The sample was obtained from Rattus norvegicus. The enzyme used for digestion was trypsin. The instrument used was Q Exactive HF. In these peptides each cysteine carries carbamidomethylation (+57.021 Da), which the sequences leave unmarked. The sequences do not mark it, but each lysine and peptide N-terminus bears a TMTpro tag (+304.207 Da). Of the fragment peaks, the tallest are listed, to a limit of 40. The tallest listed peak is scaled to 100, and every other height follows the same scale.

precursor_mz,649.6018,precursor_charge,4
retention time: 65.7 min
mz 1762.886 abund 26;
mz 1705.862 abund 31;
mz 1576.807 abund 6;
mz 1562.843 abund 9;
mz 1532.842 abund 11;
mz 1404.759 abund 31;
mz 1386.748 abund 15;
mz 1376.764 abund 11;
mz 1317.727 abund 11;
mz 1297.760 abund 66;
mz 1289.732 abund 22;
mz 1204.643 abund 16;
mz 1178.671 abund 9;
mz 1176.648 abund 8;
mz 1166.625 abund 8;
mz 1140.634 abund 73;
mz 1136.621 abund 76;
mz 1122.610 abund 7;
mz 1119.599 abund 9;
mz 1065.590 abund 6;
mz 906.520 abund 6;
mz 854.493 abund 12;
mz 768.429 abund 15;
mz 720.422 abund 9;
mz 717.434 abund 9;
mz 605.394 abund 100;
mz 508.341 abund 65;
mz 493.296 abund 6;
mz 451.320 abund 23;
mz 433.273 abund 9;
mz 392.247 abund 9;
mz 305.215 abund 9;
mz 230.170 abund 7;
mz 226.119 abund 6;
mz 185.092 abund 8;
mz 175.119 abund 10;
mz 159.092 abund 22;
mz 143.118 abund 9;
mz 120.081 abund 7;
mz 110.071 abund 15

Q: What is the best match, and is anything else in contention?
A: QVMNRPSSISWDGLDPGK (confidence 0.99)

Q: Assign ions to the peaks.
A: 159.092 = imm W | 185.092 = int(PS) | 305.215 = cleaved tag | 433.273 = b1 | 451.320 = y1 | 508.341 = y2 | 605.394 = y3 | 720.422 = y4 | 1176.648 = a8 | 1204.643 = b8 | 1289.732 = a9 | 1317.727 = b9 | 1376.764 = a10 | 1386.748 = b10-H2O | 1404.759 = b10 | 1705.862 = b12 | 1762.886 = b13

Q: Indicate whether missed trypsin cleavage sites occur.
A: Zero missed sites.